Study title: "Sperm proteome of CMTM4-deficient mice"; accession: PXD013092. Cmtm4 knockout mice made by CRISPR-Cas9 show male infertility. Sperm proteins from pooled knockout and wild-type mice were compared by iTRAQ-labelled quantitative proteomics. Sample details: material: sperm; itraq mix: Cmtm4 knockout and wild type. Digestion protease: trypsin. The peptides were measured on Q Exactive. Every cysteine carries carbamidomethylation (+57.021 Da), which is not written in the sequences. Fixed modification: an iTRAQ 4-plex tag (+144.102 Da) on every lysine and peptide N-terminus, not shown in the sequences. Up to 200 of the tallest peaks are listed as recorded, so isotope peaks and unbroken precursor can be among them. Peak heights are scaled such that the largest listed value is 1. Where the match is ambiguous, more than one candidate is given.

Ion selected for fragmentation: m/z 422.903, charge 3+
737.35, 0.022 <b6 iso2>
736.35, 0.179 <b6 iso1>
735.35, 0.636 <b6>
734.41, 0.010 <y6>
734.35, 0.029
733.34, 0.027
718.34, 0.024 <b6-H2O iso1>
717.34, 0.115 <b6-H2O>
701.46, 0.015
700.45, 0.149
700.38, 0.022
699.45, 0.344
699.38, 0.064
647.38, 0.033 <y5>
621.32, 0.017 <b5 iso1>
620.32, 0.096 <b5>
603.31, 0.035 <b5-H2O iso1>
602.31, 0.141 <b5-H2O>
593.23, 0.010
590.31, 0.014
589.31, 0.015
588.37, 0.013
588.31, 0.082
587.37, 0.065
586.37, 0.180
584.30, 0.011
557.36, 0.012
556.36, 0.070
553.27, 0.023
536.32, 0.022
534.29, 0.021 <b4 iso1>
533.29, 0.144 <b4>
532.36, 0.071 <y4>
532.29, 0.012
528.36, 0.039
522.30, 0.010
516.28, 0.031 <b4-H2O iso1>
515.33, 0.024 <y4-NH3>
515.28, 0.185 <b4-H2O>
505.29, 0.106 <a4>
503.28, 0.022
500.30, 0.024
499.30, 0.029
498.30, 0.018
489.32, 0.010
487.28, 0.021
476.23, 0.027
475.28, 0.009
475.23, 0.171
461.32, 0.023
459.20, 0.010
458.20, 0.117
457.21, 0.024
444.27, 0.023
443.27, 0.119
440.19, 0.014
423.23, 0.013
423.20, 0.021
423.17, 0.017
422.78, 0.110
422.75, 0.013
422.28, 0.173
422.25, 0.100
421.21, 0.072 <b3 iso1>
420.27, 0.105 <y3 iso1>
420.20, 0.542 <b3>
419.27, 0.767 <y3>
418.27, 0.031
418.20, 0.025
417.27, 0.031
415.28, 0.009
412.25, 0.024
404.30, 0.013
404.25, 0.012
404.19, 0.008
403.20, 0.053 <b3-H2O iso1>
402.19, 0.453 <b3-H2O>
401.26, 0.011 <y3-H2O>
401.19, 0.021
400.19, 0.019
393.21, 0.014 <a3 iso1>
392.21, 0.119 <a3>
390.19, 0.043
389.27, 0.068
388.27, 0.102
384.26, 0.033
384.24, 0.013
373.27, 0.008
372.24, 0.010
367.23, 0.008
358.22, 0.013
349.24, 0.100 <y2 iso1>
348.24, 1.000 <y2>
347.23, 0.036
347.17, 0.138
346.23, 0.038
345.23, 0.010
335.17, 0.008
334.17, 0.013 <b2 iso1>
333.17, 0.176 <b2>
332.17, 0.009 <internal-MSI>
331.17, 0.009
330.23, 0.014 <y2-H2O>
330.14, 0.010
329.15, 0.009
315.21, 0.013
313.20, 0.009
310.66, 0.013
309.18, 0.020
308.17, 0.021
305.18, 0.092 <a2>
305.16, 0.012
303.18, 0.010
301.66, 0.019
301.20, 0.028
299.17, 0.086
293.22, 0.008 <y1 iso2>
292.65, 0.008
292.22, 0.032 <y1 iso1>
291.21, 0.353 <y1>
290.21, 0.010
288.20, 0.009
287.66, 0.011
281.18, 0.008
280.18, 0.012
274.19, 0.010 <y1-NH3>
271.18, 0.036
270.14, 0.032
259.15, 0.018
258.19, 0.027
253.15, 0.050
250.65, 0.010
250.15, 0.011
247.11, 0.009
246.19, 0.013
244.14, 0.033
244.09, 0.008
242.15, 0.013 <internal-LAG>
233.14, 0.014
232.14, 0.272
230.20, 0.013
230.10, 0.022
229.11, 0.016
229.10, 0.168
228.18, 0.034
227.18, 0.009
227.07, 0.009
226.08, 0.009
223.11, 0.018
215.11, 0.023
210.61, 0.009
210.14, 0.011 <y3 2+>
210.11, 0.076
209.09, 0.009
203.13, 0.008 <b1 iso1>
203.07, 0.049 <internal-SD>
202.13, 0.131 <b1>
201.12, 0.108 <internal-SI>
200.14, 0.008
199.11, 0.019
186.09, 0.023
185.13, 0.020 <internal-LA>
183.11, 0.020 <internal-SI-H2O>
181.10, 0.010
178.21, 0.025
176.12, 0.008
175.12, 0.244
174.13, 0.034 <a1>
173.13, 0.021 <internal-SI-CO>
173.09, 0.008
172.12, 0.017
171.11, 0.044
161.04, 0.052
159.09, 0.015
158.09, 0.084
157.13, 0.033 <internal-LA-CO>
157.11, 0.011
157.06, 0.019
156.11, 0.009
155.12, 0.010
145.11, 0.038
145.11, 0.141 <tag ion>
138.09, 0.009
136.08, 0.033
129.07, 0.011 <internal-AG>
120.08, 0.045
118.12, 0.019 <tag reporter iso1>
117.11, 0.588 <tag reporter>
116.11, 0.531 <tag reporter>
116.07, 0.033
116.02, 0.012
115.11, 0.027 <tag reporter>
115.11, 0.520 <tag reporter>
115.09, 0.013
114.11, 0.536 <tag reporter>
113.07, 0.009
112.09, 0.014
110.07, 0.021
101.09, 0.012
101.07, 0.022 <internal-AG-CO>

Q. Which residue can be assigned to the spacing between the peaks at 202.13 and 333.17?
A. Gap 131.04: methionine (M), residue mass 131.04.

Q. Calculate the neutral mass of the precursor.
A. 1265.687 Da, which is the difference m/z − 1.00728 multiplied by 3.

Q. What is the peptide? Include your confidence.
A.
1. GMSISDLAGK [near certain]

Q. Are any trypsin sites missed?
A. Zero.